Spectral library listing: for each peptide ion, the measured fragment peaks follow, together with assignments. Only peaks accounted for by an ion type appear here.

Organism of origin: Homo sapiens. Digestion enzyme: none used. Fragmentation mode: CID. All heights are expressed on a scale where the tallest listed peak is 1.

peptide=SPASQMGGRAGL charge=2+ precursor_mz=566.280
256.129/0.15 [b3]
436.707/0.14 [b9^2]
453.209/0.14 [b5-H2O]
471.221/0.21 [b5]
473.283/0.28 [y5]
491.732/0.10 [b11-H2O^2]
500.735/0.09 [b11^2]
522.764/0.08 [y11^2]
530.305/1.00 [y6]
557.773/0.11 [precursor-NH3^2]
602.262/0.24 [b6]
661.345/0.79 [y7]
789.405/0.23 [y8]
872.405/0.16 [b9]
876.434/0.48 [y9]
947.473/0.22 [y10]
Confidence: 99%

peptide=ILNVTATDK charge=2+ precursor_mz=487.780
199.181/0.18 [a2]
227.175/0.18 [b2]
341.218/0.07 [b3]
363.187/0.03 [y3]
412.292/0.04 [a4]
431.236/0.02 [y8^2]
434.224/0.06 [y4]
440.287/0.07 [b4]
535.273/0.23 [y5]
541.336/0.02 [b5]
612.372/0.01 [b6]
634.341/0.14 [y6]
730.374/0.02 [y7-H2O]
731.359/0.03 [y7-NH3]
748.384/1.00 [y7]
861.468/0.07 [y8]
Confidence: 99%

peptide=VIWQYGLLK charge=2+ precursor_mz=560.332
185.165/0.11 [a2]
213.160/0.12 [b2]
315.145/0.04 [WQ internal]
373.281/0.03 [y3]
399.239/0.03 [b3]
430.301/0.04 [y4]
445.743/0.06 [y7-NH3^2]
454.255/0.49 [y7^2]
510.796/0.04 [y8^2]
527.298/0.05 [b4]
593.366/0.10 [y5]
690.365/0.01 [b5]
721.425/0.10 [y6]
747.382/0.02 [b6]
860.466/0.04 [b7]
907.503/1.00 [y7]
973.548/0.04 [b8]
Confidence: 99%

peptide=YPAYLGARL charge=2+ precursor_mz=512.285
233.129/0.23 [a2]
261.123/0.28 [b2]
332.160/0.30 [b3]
359.238/0.04 [y3]
416.262/0.76 [y4]
430.753/1.00 [y8^2]
445.245/0.13 [PAYL internal]
446.739/0.35 [b8^2]
467.229/0.23 [a4]
495.224/0.20 [b4]
529.346/0.67 [y5]
580.315/0.08 [a5]
608.309/0.21 [b5]
692.409/0.56 [y6]
763.446/0.88 [y7]
860.500/0.15 [y8]
Confidence: 99%

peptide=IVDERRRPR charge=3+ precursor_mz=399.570
157.109/0.09 [y1-H2O]
185.165/0.14 [a2]
213.160/0.07 [b2]
254.161/0.07 [y2-H2O]
272.171/0.14 [y2]
290.511/1.00 [y6^3]
328.187/0.12 [b3]
328.853/0.09 [y7^3]
362.230/0.05 [y5-NH3^2]
370.741/0.43 [y5^2]
376.214/0.05 [b6-H2O^2]
426.257/0.07 [y6-H2O^2]
426.754/0.06 [y6-NH3^2]
435.264/0.06 [y6^2]
454.266/0.10 [b7-H2O^2]
457.231/0.09 [b4]
463.269/0.11 [b7^2]
483.771/0.13 [y7-H2O^2]
484.269/0.15 [y7-H2O^2 isotope]
492.776/0.12 [y7^2]
511.798/0.11 [b8^2]
512.297/0.12 [b8^2 isotope]
533.305/0.06 [y8-H2O^2]
Confidence: 99%